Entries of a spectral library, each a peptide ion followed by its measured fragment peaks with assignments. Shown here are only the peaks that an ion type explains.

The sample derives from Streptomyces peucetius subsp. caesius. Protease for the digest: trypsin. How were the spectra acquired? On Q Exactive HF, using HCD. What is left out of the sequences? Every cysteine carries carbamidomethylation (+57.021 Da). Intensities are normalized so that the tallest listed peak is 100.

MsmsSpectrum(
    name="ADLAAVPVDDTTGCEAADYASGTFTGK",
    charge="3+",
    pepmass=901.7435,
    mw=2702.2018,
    ms2=[
    (197.128,26,"internal VP"),
    (204.134,35,"y2"),
    (242.150,14,"internal AAV"),
    (256.165,28,"internal LAA"),
    (258.109,24,"internal AAD"),
    (300.155,59,"b3"),
    (305.182,35,"y3"),
    (312.156,49,"internal PVD"),
    (343.198,10,"a4"),
    (353.181,11,"b4-H2O"),
    (355.234,11,"internal LAAV"),
    (371.193,70,"b4"),
    (414.236,24,"a5"),
    (424.220,15,"b5-H2O"),
    (427.182,38,"internal PVDD"),
    (442.228,100,"b5"),
    (452.251,35,"y4"),
    (513.306,20,"a6"),
    (541.299,48,"b6"),
    (553.293,11,"y5"),
    (610.322,41,"y6"),
    (679.341,10,"y7-H2O"),
    (697.351,66,"y7"),
    (768.391,53,"y8"),
    (931.450,41,"y9"),
    (975.378,19,"y19-NH3^2"),
    (1046.470,49,"y10"),
    (1117.511,39,"y11"),
    (1188.543,29,"y12"),
    (1317.595,18,"y13"),
    (1534.648,18,"y15"),
    (1635.686,12,"y16")
]
)
Conf.: very strong, 99%

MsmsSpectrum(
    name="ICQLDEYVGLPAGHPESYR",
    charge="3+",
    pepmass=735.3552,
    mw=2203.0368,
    ms2=[
    (175.120,19,"y1"),
    (226.119,7,"internal PAG"),
    (274.122,22,"b2"),
    (320.161,9,"internal YVG"),
    (358.162,7,"internal LDE"),
    (363.179,11,"internal PAGH"),
    (402.181,18,"b3"),
    (408.139,9,"internal DEY"),
    (507.247,35,"y9^2"),
    (592.296,8,"y11^2"),
    (651.311,48,"y5"),
    (788.373,8,"y6"),
    (845.386,11,"y7"),
    (916.423,8,"y8"),
    (1013.482,100,"y9"),
    (1183.589,25,"y11")
]
)
Conf.: very strong, 99%

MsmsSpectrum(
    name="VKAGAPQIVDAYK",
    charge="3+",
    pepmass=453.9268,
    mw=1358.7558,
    ms2=[
    (101.071,21,"Q immonium"),
    (129.102,100,"y1-H2O"),
    (130.087,19,"y1-NH3"),
    (136.076,45,"Y immonium"),
    (147.113,41,"y1"),
    (226.119,30,"internal GAP"),
    (228.172,9,"b2"),
    (262.663,8,"b6^2"),
    (286.140,18,"internal VDA"),
    (310.178,33,"y2"),
    (326.694,8,"b7^2"),
    (328.196,18,"internal KAGA"),
    (381.215,23,"y3"),
    (427.268,22,"b5"),
    (496.243,33,"y4"),
    (524.317,11,"b6"),
    (595.309,38,"y5"),
    (652.379,23,"b7"),
    (708.396,24,"y6"),
    (819.423,12,"y7-NH3")
]
)
Conf.: very strong, 99%